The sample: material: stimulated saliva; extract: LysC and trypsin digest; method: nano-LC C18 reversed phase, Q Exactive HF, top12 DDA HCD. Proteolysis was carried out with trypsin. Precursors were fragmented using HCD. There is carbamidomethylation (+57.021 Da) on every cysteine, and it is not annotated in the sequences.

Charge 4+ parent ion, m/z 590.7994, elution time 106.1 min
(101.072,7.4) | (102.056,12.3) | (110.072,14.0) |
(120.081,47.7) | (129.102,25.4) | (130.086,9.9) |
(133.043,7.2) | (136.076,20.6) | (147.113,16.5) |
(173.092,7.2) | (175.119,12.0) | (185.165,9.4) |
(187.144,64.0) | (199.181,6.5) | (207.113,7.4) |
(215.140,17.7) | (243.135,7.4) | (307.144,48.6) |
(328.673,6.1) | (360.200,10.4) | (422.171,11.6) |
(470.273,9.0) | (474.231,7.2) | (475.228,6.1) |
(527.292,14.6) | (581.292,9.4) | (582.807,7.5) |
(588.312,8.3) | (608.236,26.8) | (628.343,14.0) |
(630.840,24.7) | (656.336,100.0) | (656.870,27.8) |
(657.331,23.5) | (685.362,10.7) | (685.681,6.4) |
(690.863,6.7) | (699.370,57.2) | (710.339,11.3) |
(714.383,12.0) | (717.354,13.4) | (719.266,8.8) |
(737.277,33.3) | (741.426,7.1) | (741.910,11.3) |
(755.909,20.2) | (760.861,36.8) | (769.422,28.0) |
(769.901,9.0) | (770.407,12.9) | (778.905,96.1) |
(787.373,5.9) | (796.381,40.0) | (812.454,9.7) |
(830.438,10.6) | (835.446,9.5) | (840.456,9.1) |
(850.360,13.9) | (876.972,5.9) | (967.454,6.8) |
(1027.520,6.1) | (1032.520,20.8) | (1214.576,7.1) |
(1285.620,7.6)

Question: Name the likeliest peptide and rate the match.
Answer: ARLEGEIATYRHLLEGEDCK (prob. 99%)

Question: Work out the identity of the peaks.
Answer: 147.113 y(1) | 307.144 y(2) | 422.171 y(3) | 608.236 y(5) | 737.277 y(6) | 850.360 y(7) | 710.339 y(11)^2+ | 760.861 y(12)^2+ | 796.381 y(13)^2+ | 470.273 b(4) | 527.292 b(5) | 656.336 b(6) | 328.673 b(6)^2+ | 769.422 b(7) | 840.456 b(8) | 630.840 b(11)^2+ | 699.370 b(12)^2+ | 755.909 b(13)^2+ | 812.454 b(14)^2+ | 876.972 b(15)^2+ | 1027.520 b(18)^2+ | 129.102 y(1)-H2O | 130.086 y(1)-NH3 | 719.266 y(6)-H2O | 787.373 y(13)-H2O^2+ | 628.343 a(6) | 741.426 a(7) | 173.092 int AT | 215.140 int LE-CO | 243.135 int LE | 102.056 immonium E | 110.072 immonium H | 133.043 immonium C(cam) | 136.076 immonium Y